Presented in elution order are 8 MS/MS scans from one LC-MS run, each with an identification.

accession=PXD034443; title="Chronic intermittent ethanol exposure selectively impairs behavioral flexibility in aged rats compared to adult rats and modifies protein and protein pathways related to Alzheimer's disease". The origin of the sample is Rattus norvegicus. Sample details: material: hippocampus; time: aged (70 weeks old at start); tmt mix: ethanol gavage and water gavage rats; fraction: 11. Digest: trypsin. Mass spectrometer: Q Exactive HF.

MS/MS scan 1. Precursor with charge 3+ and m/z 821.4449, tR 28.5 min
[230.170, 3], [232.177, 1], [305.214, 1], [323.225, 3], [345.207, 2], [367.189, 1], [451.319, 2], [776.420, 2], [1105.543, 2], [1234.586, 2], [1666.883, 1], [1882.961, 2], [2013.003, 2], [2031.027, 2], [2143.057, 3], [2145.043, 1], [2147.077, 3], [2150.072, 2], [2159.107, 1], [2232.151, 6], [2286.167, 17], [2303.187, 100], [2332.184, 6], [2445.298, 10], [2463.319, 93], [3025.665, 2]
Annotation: 451.32 is y1; 776.42 is b4; 1105.54 is b7; 1234.59 is b8; 1666.88 is b9; 1882.96 is b11; 305.21 is whole tag
Assignment: [+304.2071]-EARDEAEEK[+304.2071]SEEK[+304.2071]
Estimated confidence: good, 90%
Other possibilities: none found
Mods: a TMTpro tag on the N-terminus, a TMTpro tag on K9 and a TMTpro tag on K13

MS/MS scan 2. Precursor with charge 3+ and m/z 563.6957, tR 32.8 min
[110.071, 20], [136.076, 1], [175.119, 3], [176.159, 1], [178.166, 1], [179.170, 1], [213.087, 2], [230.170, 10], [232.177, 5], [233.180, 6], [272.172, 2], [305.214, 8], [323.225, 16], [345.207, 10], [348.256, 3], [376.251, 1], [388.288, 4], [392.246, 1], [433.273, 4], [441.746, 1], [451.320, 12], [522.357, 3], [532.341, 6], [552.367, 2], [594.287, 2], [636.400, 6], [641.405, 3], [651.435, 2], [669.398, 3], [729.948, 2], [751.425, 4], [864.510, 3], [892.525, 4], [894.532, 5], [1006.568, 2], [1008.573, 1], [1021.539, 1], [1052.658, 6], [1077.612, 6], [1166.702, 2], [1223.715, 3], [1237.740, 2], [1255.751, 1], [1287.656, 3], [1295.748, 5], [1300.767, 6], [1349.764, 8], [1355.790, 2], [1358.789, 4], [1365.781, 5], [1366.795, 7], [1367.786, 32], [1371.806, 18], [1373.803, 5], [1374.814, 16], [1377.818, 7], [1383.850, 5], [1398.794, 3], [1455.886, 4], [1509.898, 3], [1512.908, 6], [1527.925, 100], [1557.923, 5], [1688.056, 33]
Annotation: 451.32 is y1; 552.37 is y2; 651.44 is y3; 376.25 is b1; 864.51 is y5-17; 348.26 is a1; 305.21 is whole tag
Assignment: [+304.2071]-AK[+304.2071]ETVTK[+304.2071]
Estimated confidence: good, 90%
Other possibilities: none found
Mods: a TMTpro tag on the N-terminus, a TMTpro tag on K2 and a TMTpro tag on K7
Protein's organism: Rattus norvegicus

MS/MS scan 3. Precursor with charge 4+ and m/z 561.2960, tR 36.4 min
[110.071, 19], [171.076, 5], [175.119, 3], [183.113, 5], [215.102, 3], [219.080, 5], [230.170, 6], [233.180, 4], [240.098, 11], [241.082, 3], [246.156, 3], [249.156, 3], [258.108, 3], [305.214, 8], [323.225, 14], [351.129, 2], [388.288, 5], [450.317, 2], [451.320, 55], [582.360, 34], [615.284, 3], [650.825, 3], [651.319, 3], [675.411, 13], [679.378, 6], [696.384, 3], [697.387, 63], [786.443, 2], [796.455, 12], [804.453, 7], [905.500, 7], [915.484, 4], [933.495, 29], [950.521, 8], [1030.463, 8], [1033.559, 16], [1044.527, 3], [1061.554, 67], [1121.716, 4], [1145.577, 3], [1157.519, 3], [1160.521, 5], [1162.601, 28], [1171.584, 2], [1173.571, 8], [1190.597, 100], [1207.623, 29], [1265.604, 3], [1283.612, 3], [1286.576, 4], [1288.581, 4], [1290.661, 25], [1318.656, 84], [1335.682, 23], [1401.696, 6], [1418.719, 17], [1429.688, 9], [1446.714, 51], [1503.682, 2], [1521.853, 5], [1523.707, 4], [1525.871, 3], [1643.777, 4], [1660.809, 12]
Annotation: 451.32 is y1; 582.36 is y2; 697.39 is y3; 796.46 is y4; 675.41 is b3; 804.45 is b4; 933.50 is b5; 1061.55 is b6; 1190.60 is b7; 1318.66 is b8; 1446.71 is b9; 1660.81 is b11; 679.38 is y3-18; 786.44 is b4-18; 915.48 is b5-18; 1044.53 is b6-17; 1173.57 is b7-17; 650.83 is b8-18^2; 651.32 is b8-17^2; 1429.69 is b9-17; 1643.78 is b11-17; 905.50 is a5; 1033.56 is a6; 1162.60 is a7; 1290.66 is a8; 1418.72 is a9; 215.10 is internal-VD; 240.10 is internal-EQ-18; 258.11 is internal-EQ; 305.21 is whole tag
Assignment: [+304.2071]-RVDEEQEQQVDMK[+304.2071]
Estimated confidence: firm, 99%
Other possibilities: none found
Mods: a TMTpro tag on the N-terminus and a TMTpro tag on K13
Protein's organism: Rattus norvegicus

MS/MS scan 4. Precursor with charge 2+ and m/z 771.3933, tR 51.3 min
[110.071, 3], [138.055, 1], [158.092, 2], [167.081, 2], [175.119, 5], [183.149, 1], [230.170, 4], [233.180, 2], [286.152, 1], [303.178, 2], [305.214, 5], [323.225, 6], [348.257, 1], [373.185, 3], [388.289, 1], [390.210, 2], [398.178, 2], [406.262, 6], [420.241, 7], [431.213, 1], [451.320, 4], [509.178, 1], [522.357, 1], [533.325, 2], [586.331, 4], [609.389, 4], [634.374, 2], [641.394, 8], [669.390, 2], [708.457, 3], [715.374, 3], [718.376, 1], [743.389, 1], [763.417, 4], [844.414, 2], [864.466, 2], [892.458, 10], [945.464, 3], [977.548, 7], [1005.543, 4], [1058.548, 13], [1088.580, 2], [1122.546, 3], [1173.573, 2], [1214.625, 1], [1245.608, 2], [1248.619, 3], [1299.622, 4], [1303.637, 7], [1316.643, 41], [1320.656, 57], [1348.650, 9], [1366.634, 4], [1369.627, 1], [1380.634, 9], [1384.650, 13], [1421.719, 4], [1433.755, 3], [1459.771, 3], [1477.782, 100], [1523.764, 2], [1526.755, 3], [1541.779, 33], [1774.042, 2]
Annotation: 175.12 is y1; 303.18 is y3; 390.21 is y4; 1122.55 is y10; 420.24 is b1; 533.33 is b2; 634.37 is b3; 763.42 is b4; 892.46 is b5; 1005.54 is b6; 158.09 is y1-17; 286.15 is y3-17; 373.19 is y4-17; 586.33 is y6-64; 715.37 is y7-64; 844.41 is y8-64; 945.46 is y9-64; 1058.55 is y10-64; 1088.58 is b7-64; 864.47 is a5; 977.55 is a6; 1541.78 is prec; 305.21 is whole tag
Assignment: [+304.2071]-DITEEIM[+15.9949]SGAR
Estimated confidence: good, 90%
Other possibilities: none found
Mods: a TMTpro tag on the N-terminus and oxidation on M7

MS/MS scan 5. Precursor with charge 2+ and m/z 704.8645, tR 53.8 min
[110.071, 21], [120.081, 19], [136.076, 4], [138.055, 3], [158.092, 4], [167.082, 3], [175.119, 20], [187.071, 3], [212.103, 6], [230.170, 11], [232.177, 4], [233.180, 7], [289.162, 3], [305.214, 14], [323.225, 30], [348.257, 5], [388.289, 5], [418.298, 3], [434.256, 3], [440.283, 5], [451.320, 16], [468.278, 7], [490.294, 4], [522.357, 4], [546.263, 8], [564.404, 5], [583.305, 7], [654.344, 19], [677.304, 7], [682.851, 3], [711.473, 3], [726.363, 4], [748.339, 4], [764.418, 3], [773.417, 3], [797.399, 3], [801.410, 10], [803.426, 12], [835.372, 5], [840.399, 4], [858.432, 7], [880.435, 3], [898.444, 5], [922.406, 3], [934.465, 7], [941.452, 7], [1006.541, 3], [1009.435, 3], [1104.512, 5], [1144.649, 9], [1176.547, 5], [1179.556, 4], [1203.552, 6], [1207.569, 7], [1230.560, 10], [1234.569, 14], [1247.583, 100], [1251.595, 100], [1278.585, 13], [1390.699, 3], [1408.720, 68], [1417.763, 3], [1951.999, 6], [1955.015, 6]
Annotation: 175.12 is y1; 840.40 is y7; 941.45 is y8; 468.28 is b1; 803.43 is b4; 934.47 is b5; 158.09 is y1-17; 440.28 is a1; 1408.72 is prec; 120.08 is imm(F); 136.08 is imm(Y); 305.21 is whole tag
Assignment: [+304.2071]-YTSFMQTAR
Estimated confidence: good, 90%
Other possibilities: none found
Mods: a TMTpro tag on the N-terminus
Protein's organism: Rattus norvegicus
Probable co-eluting peptide: [+304.2071]-YDAFGEDSSSAMGAENR (3+), giving 289.16 is y2; 546.26 is y5; 583.31 is b2; 654.34 is b3; 677.30 is y6; 748.34 is y7; 801.41 is b4; 835.37 is y8; 858.43 is b5; 922.41 is y9; 1009.44 is y10

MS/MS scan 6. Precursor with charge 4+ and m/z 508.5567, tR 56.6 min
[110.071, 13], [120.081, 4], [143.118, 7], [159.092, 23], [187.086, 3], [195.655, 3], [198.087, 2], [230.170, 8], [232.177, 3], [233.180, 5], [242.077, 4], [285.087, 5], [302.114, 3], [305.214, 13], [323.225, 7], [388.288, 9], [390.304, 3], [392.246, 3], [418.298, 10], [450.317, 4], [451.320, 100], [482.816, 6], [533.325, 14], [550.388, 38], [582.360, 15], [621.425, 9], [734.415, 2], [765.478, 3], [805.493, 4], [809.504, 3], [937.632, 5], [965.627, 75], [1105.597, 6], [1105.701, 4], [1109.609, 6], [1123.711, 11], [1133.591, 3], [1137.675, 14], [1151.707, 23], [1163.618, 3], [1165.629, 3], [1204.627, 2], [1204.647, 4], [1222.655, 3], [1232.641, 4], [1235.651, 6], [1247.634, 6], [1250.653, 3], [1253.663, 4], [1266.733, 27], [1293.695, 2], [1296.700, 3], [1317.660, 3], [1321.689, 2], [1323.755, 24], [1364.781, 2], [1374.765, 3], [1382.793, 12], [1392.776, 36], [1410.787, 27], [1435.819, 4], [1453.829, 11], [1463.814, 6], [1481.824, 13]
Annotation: 451.32 is y1; 550.39 is y2; 621.43 is y3; 765.48 is y5; 418.30 is b1; 533.33 is b2; 965.63 is b3; 1151.71 is b4; 1266.73 is b5; 1323.76 is b6; 1410.79 is b7; 1481.82 is b8; 1392.78 is b7-18; 1463.81 is b8-18; 390.30 is a1; 937.63 is a3; 1123.71 is a4; 1382.79 is a7; 1453.83 is a8; 302.11 is internal-WD; 734.42 is internal-DK[+304.2071]W; 159.09 is imm(W); 305.21 is whole tag
Assignment: [+304.2071]-IDK[+304.2071]WDGSAVK[+304.2071]
Estimated confidence: firm, 99%
Other possibilities: none found
Mods: a TMTpro tag on the N-terminus, a TMTpro tag on K3 and a TMTpro tag on K10

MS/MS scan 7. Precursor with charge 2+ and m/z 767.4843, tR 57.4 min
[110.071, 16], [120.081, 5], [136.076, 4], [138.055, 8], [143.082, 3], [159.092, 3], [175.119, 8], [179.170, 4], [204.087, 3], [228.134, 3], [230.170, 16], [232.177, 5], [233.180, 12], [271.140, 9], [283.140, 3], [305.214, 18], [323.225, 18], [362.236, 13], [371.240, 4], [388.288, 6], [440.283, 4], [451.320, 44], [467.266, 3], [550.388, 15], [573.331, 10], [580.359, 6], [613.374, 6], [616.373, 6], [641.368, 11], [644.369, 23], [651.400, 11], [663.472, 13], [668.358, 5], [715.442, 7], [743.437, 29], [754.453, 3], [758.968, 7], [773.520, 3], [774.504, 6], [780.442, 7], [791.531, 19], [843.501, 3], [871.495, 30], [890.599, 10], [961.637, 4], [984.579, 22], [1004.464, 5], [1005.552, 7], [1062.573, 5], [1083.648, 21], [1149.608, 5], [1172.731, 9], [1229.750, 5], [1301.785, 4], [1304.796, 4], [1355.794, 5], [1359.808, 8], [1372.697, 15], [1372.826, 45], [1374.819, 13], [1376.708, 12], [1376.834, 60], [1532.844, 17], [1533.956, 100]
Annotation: 451.32 is y1; 550.39 is y2; 663.47 is y3; 791.53 is y4; 890.60 is y5; 961.64 is y6; 1172.73 is y8; 362.24 is b1; 573.33 is b3; 644.37 is b4; 743.44 is b5; 871.50 is b6; 984.58 is b7; 1083.65 is b8; 773.52 is y4-18; 774.50 is y4-17; 616.37 is a4; 715.44 is a5; 843.50 is a6; 758.97 is prec-17^2; 1533.96 is prec; 283.14 is internal-PNA; 440.28 is internal-VQLV; 305.21 is whole tag
Assignment: [+304.2071]-GPNAVQLVK[+304.2071]
Estimated confidence: firm, 99%
Other possibilities: none found
Mods: a TMTpro tag on the N-terminus and a TMTpro tag on K9

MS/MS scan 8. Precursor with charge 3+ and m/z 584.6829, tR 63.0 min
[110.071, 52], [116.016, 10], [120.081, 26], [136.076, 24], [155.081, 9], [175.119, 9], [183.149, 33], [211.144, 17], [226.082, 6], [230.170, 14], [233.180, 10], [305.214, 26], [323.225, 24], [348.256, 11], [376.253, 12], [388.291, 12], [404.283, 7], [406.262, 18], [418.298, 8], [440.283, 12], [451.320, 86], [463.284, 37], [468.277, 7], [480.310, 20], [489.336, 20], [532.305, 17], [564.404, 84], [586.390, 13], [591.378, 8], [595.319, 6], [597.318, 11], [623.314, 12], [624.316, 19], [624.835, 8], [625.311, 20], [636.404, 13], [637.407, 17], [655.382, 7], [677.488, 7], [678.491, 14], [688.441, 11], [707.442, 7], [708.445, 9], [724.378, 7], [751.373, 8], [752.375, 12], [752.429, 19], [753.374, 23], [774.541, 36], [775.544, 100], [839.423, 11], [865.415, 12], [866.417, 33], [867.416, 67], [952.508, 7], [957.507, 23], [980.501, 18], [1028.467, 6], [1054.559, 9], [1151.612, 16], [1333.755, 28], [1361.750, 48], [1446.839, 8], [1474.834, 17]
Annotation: 451.32 is y1; 564.40 is y2; 677.49 is y3; 774.54 is y4; 406.26 is b1; 463.28 is b2; 623.31 is b3; 751.37 is b4; 865.42 is b5; 595.32 is a3; 305.21 is whole tag
Assignment: [+304.2071]-TGC[+57.0215]QNIPIIK[+304.2071]
Estimated confidence: firm, 99%
Other possibilities: none found
Mods: a TMTpro tag on the N-terminus, carbamidomethylation on C3 and a TMTpro tag on K10